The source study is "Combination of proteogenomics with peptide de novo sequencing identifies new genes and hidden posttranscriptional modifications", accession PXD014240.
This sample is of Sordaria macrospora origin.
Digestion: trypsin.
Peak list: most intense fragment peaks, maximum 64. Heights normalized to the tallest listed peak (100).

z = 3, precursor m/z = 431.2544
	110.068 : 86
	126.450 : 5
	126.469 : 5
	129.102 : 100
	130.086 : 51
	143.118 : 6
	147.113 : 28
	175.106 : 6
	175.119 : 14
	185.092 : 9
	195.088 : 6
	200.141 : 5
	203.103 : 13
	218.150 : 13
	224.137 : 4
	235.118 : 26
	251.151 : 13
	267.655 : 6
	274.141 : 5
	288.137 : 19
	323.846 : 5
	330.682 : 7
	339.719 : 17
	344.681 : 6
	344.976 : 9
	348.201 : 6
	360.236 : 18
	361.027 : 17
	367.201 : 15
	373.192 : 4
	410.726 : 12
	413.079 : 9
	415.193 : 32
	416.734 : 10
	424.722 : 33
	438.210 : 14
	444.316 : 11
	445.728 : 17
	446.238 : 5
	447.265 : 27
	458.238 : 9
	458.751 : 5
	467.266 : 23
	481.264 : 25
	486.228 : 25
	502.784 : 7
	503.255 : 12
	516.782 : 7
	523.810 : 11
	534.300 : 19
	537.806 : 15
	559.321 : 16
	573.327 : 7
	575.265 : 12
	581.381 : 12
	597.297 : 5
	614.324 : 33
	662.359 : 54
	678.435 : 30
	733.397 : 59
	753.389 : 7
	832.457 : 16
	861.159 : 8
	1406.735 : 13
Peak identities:
- 147.113: y1
- 218.150: y2
- 444.316: y4
- 581.381: y5
- 678.435: y6
- 339.719: y6++
- 415.193: b3
- 486.228: b4
- 614.324: b5
- 424.722: b7++
- 481.264: b8++
- 537.806: b9++
- 573.327: b10++
- 129.102: y1-H2O
- 130.086: y1-NH3
- 200.141: y2-H2O
- 559.321: y10-H2O++
- 597.297: b5-NH3
- 458.238: a4
- 348.201: internal-PHI
Peptide candidates:
  REEAKPHILAK - 99%
Molecular formula: C57H98N18O16
Monoisotopic mass: 1290.7408 Da
Error: +0.4 ppm
Explained intensity: 42%
Protein match: 2-methylcitrate dehydratase (SMACR_01359, A0A8S8ZW27)
Species: Sordaria macrospora
Stretches of unproven order: R1-E3
Likely also present: TTLHGSVGHVAGASSGKR (4+, m/z 431.23): y1 175.119, b2 203.103, y3 360.236, y4 447.265, y5 534.300, y7 662.359, y8 733.397, b8 753.389